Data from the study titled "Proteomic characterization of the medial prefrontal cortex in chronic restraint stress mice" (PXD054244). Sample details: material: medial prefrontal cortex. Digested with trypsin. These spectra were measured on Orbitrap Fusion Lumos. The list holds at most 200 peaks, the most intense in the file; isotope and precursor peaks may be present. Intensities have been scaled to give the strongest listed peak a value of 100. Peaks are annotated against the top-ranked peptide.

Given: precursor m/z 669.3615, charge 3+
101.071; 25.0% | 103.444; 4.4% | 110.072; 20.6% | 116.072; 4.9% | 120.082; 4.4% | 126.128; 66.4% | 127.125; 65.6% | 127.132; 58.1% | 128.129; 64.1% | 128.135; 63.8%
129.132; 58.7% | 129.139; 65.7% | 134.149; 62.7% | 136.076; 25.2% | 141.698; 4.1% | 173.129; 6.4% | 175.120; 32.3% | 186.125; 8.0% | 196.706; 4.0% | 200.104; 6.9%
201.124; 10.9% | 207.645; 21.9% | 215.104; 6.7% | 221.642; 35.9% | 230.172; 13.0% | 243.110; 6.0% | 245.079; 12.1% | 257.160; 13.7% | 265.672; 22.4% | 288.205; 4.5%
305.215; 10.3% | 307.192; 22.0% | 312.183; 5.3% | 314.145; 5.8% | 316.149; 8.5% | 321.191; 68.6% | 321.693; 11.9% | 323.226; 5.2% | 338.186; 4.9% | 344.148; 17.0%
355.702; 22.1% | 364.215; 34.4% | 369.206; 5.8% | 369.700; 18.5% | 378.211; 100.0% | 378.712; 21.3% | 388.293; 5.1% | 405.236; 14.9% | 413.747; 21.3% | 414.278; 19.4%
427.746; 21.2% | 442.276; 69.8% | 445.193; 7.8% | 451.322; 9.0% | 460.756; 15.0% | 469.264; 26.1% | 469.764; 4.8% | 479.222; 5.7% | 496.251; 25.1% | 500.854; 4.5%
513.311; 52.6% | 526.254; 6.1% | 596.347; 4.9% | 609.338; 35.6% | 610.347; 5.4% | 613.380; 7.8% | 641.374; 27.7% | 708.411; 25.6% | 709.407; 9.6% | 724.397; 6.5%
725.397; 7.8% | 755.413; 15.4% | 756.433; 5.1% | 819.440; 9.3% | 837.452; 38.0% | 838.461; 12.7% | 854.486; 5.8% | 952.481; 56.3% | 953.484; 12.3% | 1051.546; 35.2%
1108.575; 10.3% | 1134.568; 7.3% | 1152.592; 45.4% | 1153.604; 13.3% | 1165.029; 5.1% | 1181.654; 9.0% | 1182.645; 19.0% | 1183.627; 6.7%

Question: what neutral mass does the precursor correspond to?
Using (m/z − 1.00728) × 3, the mass is 2005.063 Da.

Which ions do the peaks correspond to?
101.071 Q immonium; 110.072 H immonium; 126.128 reporter; 127.125 reporter; 127.132 reporter; 128.129 reporter; 128.135 reporter; 129.132 reporter; 129.139 reporter; 134.149 reporter; 136.076 Y immonium; 173.129 int(VT-CO); 175.120 y_1; 200.104 int(AQ); 201.124 int(VT); 215.104 int(VD); 221.642 b_1++; 243.110 int(QN); 245.079 int(DE); 257.160 b_2++; 305.215 cleaved tag; 312.183 b_3-H2O++; 314.145 int(AQN); 316.149 int(TVD); 321.191 b_3++; 321.693 b_3++ isotope; 338.186 y_2; 344.148 int(VDE); 369.206 b_4-H2O++; 369.700 b_4-NH3++; 378.211 b_4++; 378.712 b_4++ isotope; 414.278 a_1; 427.746 b_5++; 442.276 b_1; 445.193 int(TVDE); 469.264 b_6-H2O++; 469.764 b_6-H2O++ isotope; 479.222 y_4-NH3; 496.251 y_4; 513.311 b_2; 609.338 y_5; 610.347 y_5 isotope; 613.380 a_3; 641.374 b_3; 708.411 y_6; 755.413 b_4; 819.440 y_7-H2O; 837.452 y_7; 838.461 y_7 isotope; 854.486 b_5; 952.481 y_8; 953.484 y_8 isotope; 1051.546 y_9; 1134.568 y_10-H2O; 1152.592 y_10; 1153.604 y_10 isotope

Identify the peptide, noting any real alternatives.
{"(+304.21)-HAQNVTVDEVISAYR": "99%"}

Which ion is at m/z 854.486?
The peak at m/z 854.486 belongs to b_5, i.e. the first 5 residues (HAQNV), charge 1+.

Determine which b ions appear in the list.
b1, b2, b3, b4 and b5.